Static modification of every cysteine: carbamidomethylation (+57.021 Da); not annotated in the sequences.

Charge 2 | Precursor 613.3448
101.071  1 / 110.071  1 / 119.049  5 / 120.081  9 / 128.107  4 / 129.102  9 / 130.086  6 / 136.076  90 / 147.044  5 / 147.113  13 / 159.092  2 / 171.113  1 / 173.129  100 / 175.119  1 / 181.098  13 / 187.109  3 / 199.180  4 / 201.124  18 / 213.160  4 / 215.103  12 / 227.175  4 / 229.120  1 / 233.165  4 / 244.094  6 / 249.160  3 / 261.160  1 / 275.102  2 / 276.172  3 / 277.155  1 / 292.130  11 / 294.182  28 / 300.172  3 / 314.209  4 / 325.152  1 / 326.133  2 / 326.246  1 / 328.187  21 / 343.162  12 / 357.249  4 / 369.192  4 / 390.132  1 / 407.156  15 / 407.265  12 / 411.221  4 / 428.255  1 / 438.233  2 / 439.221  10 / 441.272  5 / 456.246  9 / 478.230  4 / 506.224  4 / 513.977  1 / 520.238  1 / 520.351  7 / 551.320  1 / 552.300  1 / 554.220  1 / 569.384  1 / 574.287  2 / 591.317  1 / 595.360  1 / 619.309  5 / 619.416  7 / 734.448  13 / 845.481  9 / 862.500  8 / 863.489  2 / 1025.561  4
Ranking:
1. SLYQDVLIFK (confident, 99%)
Mods: none
Chemical formula: C59H92N12O16
Calculated mass: 1224.6754 Da
Error: -0.3 ppm
Intensity explained: 83%
Backbone bonds with an ion: 8 of 9
From protein: Spermidine synthase (spe-3, Q9Y8H7)
Precursor neutral mass: 1224.675 Da
Residues whose order the peaks leave open: S1-L2
Interpreted peaks: a2 = 173.129, Imm-Y = 136.076, y2 = 294.182, int. DVL = 328.187, b2 = 201.124, int. YQD = 407.156, y6 = 734.448, y1 = 147.113, int. QDV = 343.162, y3 = 407.265, int. DV = 215.103, int. YQ = 292.130, int. QDVL = 456.246, y7-NH3 = 845.481, Imm-F = 120.081, y1-H2O = 129.102, y7 = 862.500, y5 = 619.416, y4 = 520.351, int. QD = 244.094, y1-NH3 = 130.086, int. DVLI = 441.272, y8 = 1025.561, int. YQDV = 506.224, int. LI-CO = 199.180, int. LI = 227.175, int. IF-CO = 233.165, int. VL = 213.160, int. DV-CO = 187.109, y2-H2O = 276.172, Imm-Q = 101.071, int. LYQD = 520.238, int. VLI = 326.246, int. IF = 261.160, y2-NH3 = 277.155

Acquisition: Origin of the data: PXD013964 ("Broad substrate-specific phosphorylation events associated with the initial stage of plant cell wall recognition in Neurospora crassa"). Sampled organism(s): Neurospora crassa. Recorded for this sample: strain: FGSC 2489; genotype: wild type; medium: Vogel's salts, pre-grown on 2% sucrose; treatment: D-galacturonic acid + L-rhamnose; dose: 1 mM each; time: 2 minute. Protease: trypsin. The instrument used was Q Exactive.